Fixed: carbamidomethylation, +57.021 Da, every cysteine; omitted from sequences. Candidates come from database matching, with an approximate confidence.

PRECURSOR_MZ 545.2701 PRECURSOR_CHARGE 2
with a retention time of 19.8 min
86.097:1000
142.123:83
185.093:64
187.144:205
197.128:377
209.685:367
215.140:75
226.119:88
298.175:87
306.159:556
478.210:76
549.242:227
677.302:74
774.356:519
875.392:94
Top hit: ITTPQAGDMR
ID confidence: 99%
Could also be: none in contention
Modifications: none
Formula: C44H76N14O16S
Calculated mass: 1088.5284 Da
Mass error: -2.6 ppm
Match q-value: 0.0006
From protein: Cysteine-rich venom protein (A0A646QDZ8)
Protein positions: 131-140
Precursor neutral mass: 1088.526 Da
Ions assigned: 86.097 (imm L/I) | 187.144 (a2) | 197.128 (b2-18) | 215.140 (b2) | 226.119 (int. PQ) | 298.175 (b3-18) | 306.159 (y2) | 478.210 (y4) | 549.242 (y5) | 677.302 (y6) | 774.356 (y7) | 875.392 (y8)

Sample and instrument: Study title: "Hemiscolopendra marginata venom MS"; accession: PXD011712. This sample is of Hemiscolopendra marginata origin. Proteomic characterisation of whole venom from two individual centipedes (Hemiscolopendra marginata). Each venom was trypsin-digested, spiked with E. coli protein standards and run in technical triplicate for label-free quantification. Recorded for this sample: material: whole venom; treatment: spiked with E. coli protein standards. The peptides result from digestion with trypsin. Spectra were acquired on Q Exactive.